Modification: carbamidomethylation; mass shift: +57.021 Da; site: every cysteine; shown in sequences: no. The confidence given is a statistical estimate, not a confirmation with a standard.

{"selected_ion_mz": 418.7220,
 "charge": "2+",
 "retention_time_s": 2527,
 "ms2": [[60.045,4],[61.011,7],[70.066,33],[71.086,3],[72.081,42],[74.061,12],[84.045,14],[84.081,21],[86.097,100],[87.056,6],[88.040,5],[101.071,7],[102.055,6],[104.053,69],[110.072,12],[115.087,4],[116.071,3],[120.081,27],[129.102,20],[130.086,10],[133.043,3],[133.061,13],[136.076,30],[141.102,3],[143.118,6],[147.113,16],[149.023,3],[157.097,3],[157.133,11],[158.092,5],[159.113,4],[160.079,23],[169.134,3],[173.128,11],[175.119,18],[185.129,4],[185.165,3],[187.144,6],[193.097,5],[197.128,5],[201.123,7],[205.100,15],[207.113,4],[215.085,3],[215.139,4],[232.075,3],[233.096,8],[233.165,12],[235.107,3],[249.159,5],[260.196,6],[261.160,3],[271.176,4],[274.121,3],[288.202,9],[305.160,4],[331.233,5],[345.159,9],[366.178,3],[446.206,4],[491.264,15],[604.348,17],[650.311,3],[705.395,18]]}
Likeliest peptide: MTICALK
Estimated probability: 99%
PTMs: only the fixed ones
Calculated monoisotopic mass: 835.4296 Da
Precursor mass error: -0.2 ppm
Matched intensity: 47%
Bond coverage: 6 of 6
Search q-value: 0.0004
Species: Giardia intestinalis
Precursor neutral mass: 835.429 Da
Matched peaks:
  147.113 y1
  260.196 y2
  331.233 y3
  491.264 y4
  604.348 y5
  705.395 y6
  233.096 b2
  129.102 y1-H2O
  130.086 y1-NH3
  215.085 b2-H2O
  205.100 a2
  345.159 internal ICA
  446.206 internal TICA
  74.061 immonium T
  84.081 immonium K-NH3
  86.097 immonium L/I
  104.053 immonium M
  133.043 immonium C(cam)

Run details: The origin of the sample is Giardia lamblia ATCC 50803. Conditions of this sample: material: trophozoite cells; medium: TYI-S-33; strain: WB-C6; genotype: parental, metronidazole sensitive. Cleavage enzyme: trypsin. Acquired on Q Exactive Plus with HCD.